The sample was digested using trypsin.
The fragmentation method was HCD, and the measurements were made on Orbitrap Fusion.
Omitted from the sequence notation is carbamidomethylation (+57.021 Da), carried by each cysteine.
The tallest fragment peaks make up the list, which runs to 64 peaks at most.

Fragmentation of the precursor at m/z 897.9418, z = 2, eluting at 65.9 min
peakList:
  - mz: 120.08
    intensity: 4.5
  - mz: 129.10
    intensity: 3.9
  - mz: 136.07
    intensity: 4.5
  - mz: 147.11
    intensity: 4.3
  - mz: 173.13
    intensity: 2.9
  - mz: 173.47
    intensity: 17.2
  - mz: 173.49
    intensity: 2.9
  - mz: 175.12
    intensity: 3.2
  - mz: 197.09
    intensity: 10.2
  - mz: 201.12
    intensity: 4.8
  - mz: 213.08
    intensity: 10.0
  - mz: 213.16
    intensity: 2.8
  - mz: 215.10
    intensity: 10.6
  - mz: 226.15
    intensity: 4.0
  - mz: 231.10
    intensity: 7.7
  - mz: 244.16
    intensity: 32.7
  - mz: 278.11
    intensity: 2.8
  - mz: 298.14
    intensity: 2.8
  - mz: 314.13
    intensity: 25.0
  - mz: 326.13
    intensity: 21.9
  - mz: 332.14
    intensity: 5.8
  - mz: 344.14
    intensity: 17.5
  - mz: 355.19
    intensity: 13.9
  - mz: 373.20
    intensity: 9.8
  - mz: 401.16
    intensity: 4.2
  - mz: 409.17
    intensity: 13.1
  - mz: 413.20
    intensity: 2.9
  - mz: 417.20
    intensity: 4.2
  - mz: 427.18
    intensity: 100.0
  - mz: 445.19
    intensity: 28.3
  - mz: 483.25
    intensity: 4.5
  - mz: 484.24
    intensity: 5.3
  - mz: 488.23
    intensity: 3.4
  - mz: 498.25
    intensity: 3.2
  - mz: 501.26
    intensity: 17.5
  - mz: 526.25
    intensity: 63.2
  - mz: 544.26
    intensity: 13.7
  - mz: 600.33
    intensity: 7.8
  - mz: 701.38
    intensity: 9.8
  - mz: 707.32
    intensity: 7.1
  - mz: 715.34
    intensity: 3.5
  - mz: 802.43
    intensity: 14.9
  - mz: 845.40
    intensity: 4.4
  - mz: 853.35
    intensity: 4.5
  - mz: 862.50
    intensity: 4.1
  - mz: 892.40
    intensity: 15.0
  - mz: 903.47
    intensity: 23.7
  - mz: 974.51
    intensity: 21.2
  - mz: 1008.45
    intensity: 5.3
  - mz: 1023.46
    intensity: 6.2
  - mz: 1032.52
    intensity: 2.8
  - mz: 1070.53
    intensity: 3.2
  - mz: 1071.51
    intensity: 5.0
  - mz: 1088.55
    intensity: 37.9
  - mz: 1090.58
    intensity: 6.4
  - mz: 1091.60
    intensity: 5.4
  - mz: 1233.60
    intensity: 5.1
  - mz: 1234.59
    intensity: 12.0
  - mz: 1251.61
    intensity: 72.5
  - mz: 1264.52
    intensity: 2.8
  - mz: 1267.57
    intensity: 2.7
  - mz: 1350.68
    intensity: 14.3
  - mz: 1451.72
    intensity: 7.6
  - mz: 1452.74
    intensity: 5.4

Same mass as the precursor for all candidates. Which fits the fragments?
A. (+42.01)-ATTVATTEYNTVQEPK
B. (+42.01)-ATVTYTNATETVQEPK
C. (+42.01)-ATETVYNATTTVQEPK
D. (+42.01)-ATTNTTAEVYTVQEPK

Which one? C, (+42.01)-ATETVYNATTTVQEPK.

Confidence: 0.99
Peaks accounted for: 129.10 y1-H2O, 136.07 imm. Y, 147.11 y1, 173.13 int. TV-CO, 197.09 b2-H2O, 201.12 int. TV, 213.08 int. TE-H2O, 215.10 b2, 226.15 y2-H2O, 231.10 int. TE, 244.16 y2, 278.11 int. YN, 314.13 int. TET-H2O, 326.13 b3-H2O, 332.14 int. TET, 344.14 b3, 355.19 y3-H2O, 373.20 y3, 417.20 a4, 427.18 b4-H2O, 445.19 b4, 483.25 y4-H2O, 484.24 y4-NH3, 501.26 y4, 526.25 b5-H2O, 544.26 b5, 600.33 y5, 701.38 y6, 707.32 b6, 802.43 y7, 892.40 b8, 903.47 y8, 974.51 y9, 1070.53 y10-H2O, 1071.51 y10-NH3, 1088.55 y10, 1233.60 y11-H2O, 1234.59 y11-NH3, 1251.61 y11, 1350.68 y12, 1451.72 y13